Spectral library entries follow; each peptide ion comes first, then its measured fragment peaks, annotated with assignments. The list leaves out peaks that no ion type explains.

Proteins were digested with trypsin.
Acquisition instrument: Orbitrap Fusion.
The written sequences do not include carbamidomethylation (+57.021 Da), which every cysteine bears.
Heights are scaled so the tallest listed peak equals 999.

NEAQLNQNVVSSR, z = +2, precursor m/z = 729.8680
[158.09]=70 [y1-NH3]
[175.12]=275 [y1]
[183.08]=71 [int EA-H2O]
[200.10]=246 [int AQ]
[201.08]=51 [int EA]
[216.10]=465 [a2]
[226.08]=245 [b2-H2O]
[227.07]=65 [b2-NH3]
[242.15]=55 [int QL]
[244.09]=937 [b2]
[298.10]=81 [b3-NH3]
[315.13]=430 [b3]
[332.16]=99 [y3-NH3]
[349.18]=372 [y3]
[448.25]=463 [y4]
[547.32]=194 [y5]
[556.27]=91 [b5]
[661.36]=234 [y6]
[789.41]=210 [y7]
[903.46]=898 [y8]
[999.52]=129 [y9-NH3]
[1016.55]=999 [y9]
[1144.61]=374 [y10]
[1215.63]=350 [y11]
Reliability: 99%